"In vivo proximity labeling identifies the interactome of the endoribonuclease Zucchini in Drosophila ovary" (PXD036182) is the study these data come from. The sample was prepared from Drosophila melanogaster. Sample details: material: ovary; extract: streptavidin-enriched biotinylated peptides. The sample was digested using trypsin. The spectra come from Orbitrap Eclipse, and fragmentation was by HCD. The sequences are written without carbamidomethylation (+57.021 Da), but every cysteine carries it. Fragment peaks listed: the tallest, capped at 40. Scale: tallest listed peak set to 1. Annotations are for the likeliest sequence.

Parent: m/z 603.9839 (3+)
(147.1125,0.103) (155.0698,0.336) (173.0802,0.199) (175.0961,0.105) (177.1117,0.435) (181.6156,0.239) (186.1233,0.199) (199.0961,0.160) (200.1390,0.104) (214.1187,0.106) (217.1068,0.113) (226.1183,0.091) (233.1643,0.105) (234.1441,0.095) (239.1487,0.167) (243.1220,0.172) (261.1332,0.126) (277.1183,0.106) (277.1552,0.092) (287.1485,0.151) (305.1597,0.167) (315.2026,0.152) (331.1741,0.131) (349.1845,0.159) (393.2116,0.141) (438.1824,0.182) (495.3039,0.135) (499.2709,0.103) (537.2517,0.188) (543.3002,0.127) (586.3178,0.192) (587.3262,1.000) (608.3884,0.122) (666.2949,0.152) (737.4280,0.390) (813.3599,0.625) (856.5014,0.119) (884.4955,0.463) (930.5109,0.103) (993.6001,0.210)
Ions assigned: {"y_1 +K": 147.1125, "y_3 +CM": 438.1824, "y_4 +V": 537.2517, "y_5 +E": 666.2949, "y_6 +F": 813.3599, "b_4": 495.3039, "b_5 +L": 608.3884, "b_6 +E": 737.4280, "b_7 +F": 884.4955, "b_4-H2O^2": 239.1487, "a_7": 856.5014}
Proposed peptides:
1. LRPQLEFIFEVCMK [99%]
Modified residues: only the fixed ones | Chemical formula: C83H132N20O21S2 | Theoretical neutral mass: 1808.9317 Da | Precursor mass error: -1.0 ppm | Cleavages seen: 9 of 13 | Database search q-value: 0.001 | Source protein: FI07923p (Karybeta3, Q9VN44) | Protein positions: 251-264 | Organism: Drosophila melanogaster | Precursor neutral mass: 1808.930 Da | Order taken from the database: L1-Q4, C12-M13